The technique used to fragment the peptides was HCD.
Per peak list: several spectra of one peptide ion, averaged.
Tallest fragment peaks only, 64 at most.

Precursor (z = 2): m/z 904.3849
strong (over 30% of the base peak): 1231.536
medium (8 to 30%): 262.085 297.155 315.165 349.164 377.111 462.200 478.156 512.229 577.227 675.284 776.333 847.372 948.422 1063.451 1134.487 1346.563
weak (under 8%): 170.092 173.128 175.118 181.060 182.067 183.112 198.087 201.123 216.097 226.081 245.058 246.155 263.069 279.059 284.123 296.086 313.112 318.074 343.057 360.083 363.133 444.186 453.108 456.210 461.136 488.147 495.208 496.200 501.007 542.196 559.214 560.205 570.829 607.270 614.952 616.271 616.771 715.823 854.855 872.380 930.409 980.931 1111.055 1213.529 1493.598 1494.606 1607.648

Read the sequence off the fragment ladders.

In neutral form, the 2+ precursor at m/z 904.3849 has a mass of 1806.755 Da.

y series read C-terminus first; origin at water plus a proton (19.018):
y1 175.118: +156.100 = R
y2 246.155: +71.037 = A
y3 349.164: +103.009 = C
y4 512.229: +163.065 = Y
y5 675.284: +163.055 = Y
y6 776.333: +101.049 = T
y7 847.372: +71.039 = A
y8 948.422: +101.050 = T
y9 1063.451: +115.029 = D
y10 1134.487: +71.036 = A
y11 1231.536: +97.049 = P
y12 1346.563: +115.027 = D
y13 1493.598: +147.035 = M(+15.99)
y14 1607.648: +114.050 = N
MH+ - last y ion: 200.11 = a gap consistent with L/I + S, or T + V

b series, read from the N-terminus, beginning at a proton (1.007):
b2 201.123: +200.116 = a gap consistent with L/I + S, or T + V
b3 315.165: +114.042 = N
b4 462.200: +147.035 = M(+15.99)
b5 577.227: +115.027 = D

These singly charged ions give only part of the sequence: <200.116>NM(ox)DPADTATYYCAR.

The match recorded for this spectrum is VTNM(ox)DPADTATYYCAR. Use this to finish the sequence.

VT accounts for the 200.116 gap (calc. 200.116).
Whole peptide: calculated 1806.755 Da, measured 1806.755.

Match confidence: high
Fragment assignments: 175.12 = y1; 246.16 = y2; 349.16 = y3; 512.23 = y4; 675.28 = y5; 776.33 = y6; 847.37 = y7; 948.42 = y8; 1063.45 = y9; 1134.49 = y10; 1231.54 = y11; 616.27 = y11++; 1346.56 = y12; 1493.60 = y13; 1607.65 = y14; 854.86 = y15++; 201.12 = b2; 315.17 = b3; 462.20 = b4; 577.23 = b5; 930.41 = y8-H2O; 1213.53 = y11-H2O; 607.27 = y11-H2O++; 183.11 = b2-H2O; 297.16 = b3-H2O; 444.19 = b4-H2O; 559.21 = b5-H2O; 560.21 = b5-NH3; 173.13 = a2; 872.38 = prec-CH4SO++; 198.09 = TN-H2O internal; 216.10 = TN internal; 262.09 = NM(ox) internal; 263.07 = M(ox)D internal; 284.12 = DPA internal; 363.13 = TNM(ox) internal; 377.11 = NM(ox)D internal; 456.21 = PADTA internal; 478.16 = TNM(ox)D internal; 616.77 = y11++ iso1; 1494.61 = y13 iso1